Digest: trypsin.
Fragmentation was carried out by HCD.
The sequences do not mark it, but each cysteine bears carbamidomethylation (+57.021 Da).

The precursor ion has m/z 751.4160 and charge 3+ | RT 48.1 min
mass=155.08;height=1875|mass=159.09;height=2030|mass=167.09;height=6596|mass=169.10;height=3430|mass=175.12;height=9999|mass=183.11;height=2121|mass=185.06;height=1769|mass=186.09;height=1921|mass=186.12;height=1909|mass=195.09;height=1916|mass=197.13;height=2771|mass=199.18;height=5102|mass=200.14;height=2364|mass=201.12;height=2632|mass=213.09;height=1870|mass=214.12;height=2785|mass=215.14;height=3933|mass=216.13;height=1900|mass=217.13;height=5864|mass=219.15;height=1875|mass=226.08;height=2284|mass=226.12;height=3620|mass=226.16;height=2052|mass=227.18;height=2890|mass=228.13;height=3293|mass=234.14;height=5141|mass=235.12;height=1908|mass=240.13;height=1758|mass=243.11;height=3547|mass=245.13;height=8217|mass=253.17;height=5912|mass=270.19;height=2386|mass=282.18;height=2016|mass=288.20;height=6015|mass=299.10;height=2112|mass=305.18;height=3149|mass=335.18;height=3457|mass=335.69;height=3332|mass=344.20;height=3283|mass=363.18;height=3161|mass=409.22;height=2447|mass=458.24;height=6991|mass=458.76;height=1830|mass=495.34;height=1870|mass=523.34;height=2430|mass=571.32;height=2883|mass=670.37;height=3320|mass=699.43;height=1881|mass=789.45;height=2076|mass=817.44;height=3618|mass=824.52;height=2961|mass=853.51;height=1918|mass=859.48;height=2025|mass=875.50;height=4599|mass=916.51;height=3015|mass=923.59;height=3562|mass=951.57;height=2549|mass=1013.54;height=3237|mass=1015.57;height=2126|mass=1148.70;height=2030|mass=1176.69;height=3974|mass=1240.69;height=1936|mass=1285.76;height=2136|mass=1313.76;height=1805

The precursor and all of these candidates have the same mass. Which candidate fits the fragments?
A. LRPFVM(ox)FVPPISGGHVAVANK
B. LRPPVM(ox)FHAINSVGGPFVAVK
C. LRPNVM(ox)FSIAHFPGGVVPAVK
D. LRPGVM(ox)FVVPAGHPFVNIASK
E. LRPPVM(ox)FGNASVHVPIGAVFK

It is D, LRPGVM(ox)FVVPAGHPFVNIASK. b and y ions that find a matching peak: 3 for A, 2 for B, 1 for C, 13 for D and 3 for E.

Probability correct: 99%
Fragment annotation: b3-H2O²⁺ (175.12), y4-NH3²⁺ (201.12), y2-H2O (216.13), int PAG (226.12), y2 (234.14), b2-NH3 (253.17), b2 (270.19), y3 (305.18), b6²⁺ (335.69), int PFV (344.20), int PAGH (363.18), b7²⁺ (409.22), int PFVN (458.24), b8²⁺ (458.76), a5 (495.34), b5 (523.34), int PFVNI (571.32), b6 (670.37), a7 (789.45), b7 (817.44), y8 (875.50), b8 (916.51), b9-CH4SO (951.57), b9 (1015.57), b12-CH4SO (1176.69), b12 (1240.69), b13-CH4SO (1313.76)